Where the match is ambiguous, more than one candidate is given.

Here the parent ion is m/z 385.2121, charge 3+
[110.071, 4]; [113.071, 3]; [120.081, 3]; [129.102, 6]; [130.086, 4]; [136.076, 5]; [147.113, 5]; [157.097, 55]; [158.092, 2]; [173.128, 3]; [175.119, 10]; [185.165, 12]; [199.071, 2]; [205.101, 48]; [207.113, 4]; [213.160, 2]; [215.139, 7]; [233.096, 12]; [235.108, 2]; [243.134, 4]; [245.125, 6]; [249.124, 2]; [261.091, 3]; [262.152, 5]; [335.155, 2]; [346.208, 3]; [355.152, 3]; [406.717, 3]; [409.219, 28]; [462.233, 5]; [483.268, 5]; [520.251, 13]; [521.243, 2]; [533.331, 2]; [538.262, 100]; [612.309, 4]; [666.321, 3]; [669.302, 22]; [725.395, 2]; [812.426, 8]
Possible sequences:
* VLESLEHAQK - 0.90
Modifications: none
Chemical formula: C50H84N14O17
Monoisotopic mass: 1152.6139 Da
Share of listed intensity explained: 15%
Bonds covered: 7 of 9
Order not shown by the fragments: V1-L2, A8-Q9
Marked peaks:
[110.071, 4] = imm. H; [113.071, 3] = none; [120.081, 3] = none; [129.102, 6] = y1-H2O; [130.086, 4] = y1-NH3; [136.076, 5] = none; [147.113, 5] = y1; [157.097, 55] = none; [158.092, 2] = none; [173.128, 3] = none; [175.119, 10] = none; [185.165, 12] = a2; [199.071, 2] = none; [205.101, 48] = none; [207.113, 4] = none; [213.160, 2] = b2; [215.139, 7] = none; [233.096, 12] = none; [235.108, 2] = none; [243.134, 4] = none; [245.125, 6] = none; [249.124, 2] = none; [261.091, 3] = none; [262.152, 5] = none; [335.155, 2] = none; [346.208, 3] = y3; [355.152, 3] = none; [406.717, 3] = y7^2+; [409.219, 28] = none; [462.233, 5] = y8-H2O^2+; [483.268, 5] = y4; [520.251, 13] = none; [521.243, 2] = none; [533.331, 2] = none; [538.262, 100] = none; [612.309, 4] = y5; [666.321, 3] = none; [669.302, 22] = none; [725.395, 2] = y6; [812.426, 8] = y7

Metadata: Cleavage enzyme: trypsin. Instrument: Orbitrap Exploris 480 (fragmentation by HCD).